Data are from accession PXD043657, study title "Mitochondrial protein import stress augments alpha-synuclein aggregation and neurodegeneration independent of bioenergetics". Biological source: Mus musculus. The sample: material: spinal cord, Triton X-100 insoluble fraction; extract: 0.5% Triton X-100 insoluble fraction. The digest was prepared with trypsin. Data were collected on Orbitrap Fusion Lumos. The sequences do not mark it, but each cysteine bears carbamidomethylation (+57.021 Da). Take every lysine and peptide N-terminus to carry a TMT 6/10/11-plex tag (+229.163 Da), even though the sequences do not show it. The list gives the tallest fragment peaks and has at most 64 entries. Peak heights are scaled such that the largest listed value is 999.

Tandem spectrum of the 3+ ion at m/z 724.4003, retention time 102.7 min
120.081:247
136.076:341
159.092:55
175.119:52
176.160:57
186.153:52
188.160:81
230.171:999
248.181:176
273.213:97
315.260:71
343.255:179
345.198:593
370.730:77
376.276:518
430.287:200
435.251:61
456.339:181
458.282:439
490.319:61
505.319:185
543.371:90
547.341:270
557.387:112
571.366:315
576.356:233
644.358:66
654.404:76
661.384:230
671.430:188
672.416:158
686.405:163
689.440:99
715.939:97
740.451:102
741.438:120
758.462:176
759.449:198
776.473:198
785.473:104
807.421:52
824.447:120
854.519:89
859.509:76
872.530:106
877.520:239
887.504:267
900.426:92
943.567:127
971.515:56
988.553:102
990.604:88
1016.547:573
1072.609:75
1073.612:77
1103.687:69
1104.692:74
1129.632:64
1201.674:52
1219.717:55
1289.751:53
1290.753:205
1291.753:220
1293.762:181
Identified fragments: 230.17 = whole tag, 1016.55 = b7, 376.28 = y1, 136.08 = immonium Y, 547.34 = y3, 887.50 = b6, 120.08 = immonium F, 661.38 = y4, 671.43 = b4, 456.34 = b2, 343.26 = b1, 758.46 = b5, 741.44 = b5-NH3, 824.45 = y5, 557.39 = b3, 988.55 = a7, 740.45 = b5-H2O, 654.40 = b4-NH3, 859.51 = a6, 315.26 = a1, 644.36 = y4-NH3, 1129.63 = b8, 490.32 = y2, 971.52 = y6, 807.42 = y5-NH3
Match: LITNSEEIAFYNGNK - 99%
Monoisotopic mass: 2170.1676 Da; Mass error: +5.3 ppm; Intensity explained: 48%; Organism: Mus musculus; Neutral mass: 2170.179 Da; Residues the ladder does not order: none